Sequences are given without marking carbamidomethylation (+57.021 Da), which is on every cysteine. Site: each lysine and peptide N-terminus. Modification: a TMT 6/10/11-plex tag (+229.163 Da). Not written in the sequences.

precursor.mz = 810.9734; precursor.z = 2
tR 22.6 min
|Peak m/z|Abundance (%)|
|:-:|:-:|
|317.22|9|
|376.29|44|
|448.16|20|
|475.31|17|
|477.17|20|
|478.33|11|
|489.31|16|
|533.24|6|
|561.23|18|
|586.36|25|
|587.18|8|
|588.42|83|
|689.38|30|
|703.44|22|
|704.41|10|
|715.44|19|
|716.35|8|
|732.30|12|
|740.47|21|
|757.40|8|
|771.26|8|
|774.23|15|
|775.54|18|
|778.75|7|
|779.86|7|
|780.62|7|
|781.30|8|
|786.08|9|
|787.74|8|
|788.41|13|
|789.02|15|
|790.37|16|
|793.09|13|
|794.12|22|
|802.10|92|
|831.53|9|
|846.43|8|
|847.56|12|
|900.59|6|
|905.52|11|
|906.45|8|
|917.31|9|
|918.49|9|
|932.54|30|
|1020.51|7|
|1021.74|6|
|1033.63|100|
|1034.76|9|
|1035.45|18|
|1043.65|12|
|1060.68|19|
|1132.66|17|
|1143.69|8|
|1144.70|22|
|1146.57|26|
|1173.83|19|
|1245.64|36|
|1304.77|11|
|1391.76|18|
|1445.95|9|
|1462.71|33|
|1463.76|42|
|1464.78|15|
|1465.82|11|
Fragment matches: b1 (317.22), y1 (376.29), b2 (448.16), y2 (475.31), a3 (533.24), b3 (561.23), y3 (588.42), b4 (689.38), y4 (703.44), y4 isotope (704.41), b5 (790.37), prec-H2O++ (802.10), y5 (831.53), b6-H2O (900.59), b6 (918.49), y6 (932.54), b7 (1033.63), b7 isotope (1034.76), y7 (1060.68), b8 (1146.57), y8 (1173.83), b9 (1245.64), y9 (1304.77)
First choice: SMLQTQDLVK
Conf.: secure
Elemental formula: C65[13C]8H127N15[15N]2O21S; Precursor mass error: +0.0 ppm; Bonds covered: 9 of 9; Taxon: Homo sapiens; Stretches of unproven order: none

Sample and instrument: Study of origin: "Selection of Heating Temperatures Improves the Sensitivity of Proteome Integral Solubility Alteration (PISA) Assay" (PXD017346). The sample analysed here came from Homo sapiens. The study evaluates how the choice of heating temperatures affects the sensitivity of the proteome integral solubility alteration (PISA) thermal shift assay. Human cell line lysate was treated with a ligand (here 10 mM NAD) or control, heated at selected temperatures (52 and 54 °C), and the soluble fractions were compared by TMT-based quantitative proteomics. The proteins were cleaved with trypsin. Mass spectrometer Orbitrap Fusion, fragmentation CID. Fragment masses are of low resolution, good to about 0.5 m/z.